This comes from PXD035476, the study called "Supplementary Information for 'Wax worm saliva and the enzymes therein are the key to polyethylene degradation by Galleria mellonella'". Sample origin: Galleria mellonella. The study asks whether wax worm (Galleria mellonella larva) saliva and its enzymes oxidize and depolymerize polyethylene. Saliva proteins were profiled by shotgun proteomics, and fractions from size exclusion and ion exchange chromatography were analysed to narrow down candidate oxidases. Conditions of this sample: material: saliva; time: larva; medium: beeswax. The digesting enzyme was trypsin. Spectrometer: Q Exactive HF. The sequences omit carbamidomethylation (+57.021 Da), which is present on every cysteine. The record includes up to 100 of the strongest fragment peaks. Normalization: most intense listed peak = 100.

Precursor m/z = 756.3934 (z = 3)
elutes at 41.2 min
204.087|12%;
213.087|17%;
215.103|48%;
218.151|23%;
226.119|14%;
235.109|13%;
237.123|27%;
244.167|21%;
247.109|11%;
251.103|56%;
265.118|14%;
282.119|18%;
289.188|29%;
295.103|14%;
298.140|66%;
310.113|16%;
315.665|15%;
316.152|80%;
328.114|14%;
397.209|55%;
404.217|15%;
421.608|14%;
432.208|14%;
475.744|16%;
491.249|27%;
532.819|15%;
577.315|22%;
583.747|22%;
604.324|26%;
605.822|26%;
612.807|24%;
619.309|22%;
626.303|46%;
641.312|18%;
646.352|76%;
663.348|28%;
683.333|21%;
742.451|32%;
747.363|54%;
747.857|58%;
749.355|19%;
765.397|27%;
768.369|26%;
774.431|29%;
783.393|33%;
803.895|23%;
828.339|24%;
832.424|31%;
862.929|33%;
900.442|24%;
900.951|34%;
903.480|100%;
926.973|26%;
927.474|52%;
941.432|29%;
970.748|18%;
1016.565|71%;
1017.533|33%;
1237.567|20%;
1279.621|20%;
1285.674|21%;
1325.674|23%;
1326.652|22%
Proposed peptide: DVTVKDNVAN[+0.9840]GHIEAVLSDAAK
Certainty: secure
Bond coverage: 15 of 21
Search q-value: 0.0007
Observed mass: 2266.158 Da
Annotation: 218.151 [y(2) +AK], 289.188 [y(3) +A], 404.217 [y(4) +D], 491.249 [y(5) +S], 604.324 [y(6) +L], 774.431 [y(8) +AV], 903.480 [y(9) +E], 1016.565 [y(10) +I], 577.315 [y(11)^2 +H], 605.822 [y(12)^2 +G], 1325.674 [y(13) +N[+0.9840]], 663.348 [y(13)^2], 862.929 [y(17)^2], 926.973 [y(18)^2 +K], 215.103 [b(2) +DV], 316.152 [b(3) +T], 626.303 [b(12)^2], 747.363 [b(14)^2 +IE], 832.424 [b(16)^2 +AV], 237.123 [y(5)-H2O^2], 298.140 [b(3)-H2O], 397.209 [b(4)-H2O], 641.312 [b(6)-NH3], 310.113 [internal N[+0.9840]GH], 927.474 [y(18)^2+i]